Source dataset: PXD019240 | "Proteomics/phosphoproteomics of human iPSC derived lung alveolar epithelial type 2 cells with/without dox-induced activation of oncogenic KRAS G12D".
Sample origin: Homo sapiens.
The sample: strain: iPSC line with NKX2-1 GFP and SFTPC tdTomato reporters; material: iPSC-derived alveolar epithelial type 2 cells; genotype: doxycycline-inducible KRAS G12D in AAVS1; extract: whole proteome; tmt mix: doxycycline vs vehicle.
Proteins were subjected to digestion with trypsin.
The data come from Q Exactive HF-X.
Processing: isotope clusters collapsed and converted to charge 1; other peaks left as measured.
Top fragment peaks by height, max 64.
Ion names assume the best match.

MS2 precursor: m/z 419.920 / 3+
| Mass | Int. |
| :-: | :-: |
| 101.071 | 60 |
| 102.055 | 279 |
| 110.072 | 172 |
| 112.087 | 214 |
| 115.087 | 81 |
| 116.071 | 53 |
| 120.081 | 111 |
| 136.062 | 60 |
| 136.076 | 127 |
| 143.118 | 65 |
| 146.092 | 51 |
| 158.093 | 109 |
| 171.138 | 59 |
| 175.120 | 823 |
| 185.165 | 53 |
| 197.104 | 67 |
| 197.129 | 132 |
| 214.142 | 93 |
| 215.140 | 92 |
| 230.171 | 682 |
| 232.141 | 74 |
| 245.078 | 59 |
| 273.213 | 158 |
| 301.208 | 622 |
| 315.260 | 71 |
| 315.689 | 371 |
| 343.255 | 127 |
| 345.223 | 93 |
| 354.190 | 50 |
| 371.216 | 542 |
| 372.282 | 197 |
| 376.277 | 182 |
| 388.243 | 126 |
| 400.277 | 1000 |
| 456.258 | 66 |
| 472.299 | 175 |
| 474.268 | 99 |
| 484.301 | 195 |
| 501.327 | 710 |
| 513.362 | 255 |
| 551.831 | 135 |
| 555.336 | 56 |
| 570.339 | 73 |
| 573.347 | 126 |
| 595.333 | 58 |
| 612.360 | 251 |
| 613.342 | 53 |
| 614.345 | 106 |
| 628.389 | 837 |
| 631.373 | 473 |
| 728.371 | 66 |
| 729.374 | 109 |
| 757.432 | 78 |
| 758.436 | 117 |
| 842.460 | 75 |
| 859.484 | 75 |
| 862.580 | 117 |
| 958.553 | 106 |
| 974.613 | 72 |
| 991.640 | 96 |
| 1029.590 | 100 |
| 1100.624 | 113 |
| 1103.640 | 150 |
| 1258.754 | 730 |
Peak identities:
- b(2), 400.277
- b(4), 628.389
- y(1), 175.120
- y(4), 501.327
- tag ion, 230.171
- b(1), 301.208
- y(3)-NH3, 371.216
- y(5)^2+, 315.689
- immonium E, 102.055
- b(3), 513.362
- y(5)-H2O, 612.360
- immonium R-NH3, 112.087
- a(2), 372.282
- y(4)-NH3, 484.301
- a(1), 273.213
- y(3), 388.243
- y(1)-NH3, 158.093
- b(5), 757.432
- internal ELGR, 456.258
- y(6)-NH3, 728.371
- internal DE, 245.078
- y(5)-NH3, 613.342
Best candidate: [+229.1629]-AVLDELGRR - firm
Bonds covered: 7 of 8
From protein: Endoribonuclease YbeY (YBEY, P58557)
Position in protein: 143-151
Precursor neutral mass: 1256.738 Da